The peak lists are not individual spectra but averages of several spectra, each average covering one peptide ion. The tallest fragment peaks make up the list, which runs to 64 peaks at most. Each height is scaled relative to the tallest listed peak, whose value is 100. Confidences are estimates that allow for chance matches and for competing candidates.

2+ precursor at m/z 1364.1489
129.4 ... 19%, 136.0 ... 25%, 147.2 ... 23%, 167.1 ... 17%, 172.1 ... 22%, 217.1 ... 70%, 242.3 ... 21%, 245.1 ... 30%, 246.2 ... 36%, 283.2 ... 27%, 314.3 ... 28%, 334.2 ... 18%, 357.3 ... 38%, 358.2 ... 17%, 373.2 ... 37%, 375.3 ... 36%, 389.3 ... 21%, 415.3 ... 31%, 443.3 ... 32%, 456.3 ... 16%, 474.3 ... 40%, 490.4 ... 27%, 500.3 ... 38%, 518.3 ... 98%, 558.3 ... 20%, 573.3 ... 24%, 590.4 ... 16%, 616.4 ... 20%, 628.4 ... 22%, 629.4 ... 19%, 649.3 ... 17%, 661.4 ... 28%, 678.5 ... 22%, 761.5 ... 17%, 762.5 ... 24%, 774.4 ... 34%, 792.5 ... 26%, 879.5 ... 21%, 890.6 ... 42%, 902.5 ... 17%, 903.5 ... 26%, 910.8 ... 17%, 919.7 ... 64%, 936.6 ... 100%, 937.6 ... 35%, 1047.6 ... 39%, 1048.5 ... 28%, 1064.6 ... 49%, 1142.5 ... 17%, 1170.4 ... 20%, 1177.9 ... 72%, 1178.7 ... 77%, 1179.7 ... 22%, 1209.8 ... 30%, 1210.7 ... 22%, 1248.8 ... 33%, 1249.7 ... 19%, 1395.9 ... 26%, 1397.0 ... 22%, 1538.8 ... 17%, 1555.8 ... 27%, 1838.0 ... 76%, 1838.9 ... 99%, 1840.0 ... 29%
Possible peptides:
  MLQPSFGEPGQC[+57.0215]FALQGSNGFVEVK: near certain
Mods: carbamidomethylation on C12; Molecular formula: C121H183N31O37S2; Intensity explained: 55%; Bonds covered: 16 of 24
Ion assignments:
147.2 y1
217.1 a2
245.1 b2
246.2 y2
357.3 y3-H2O
373.2 b3
375.3 y3
456.3 y4-H2O
474.3 y4
661.4 y6-NH3
678.5 y6
761.5 b7
774.4 y7-H2O
792.5 y7
879.5 y8
890.6 b8
919.7 y17++
936.6 y9
937.6 y9 isotope
1064.6 y10
1177.9 y11 or y22++
1248.8 y12
1249.7 y12 isotope
1395.9 y13
1397.0 y13 isotope
1538.8 y14-NH3
1555.8 y14
1838.0 y17
1838.9 y17 isotope

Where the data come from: Source organism: Zea mays. Frag. method: HCD. Fragment tolerance: 0.5 m/z.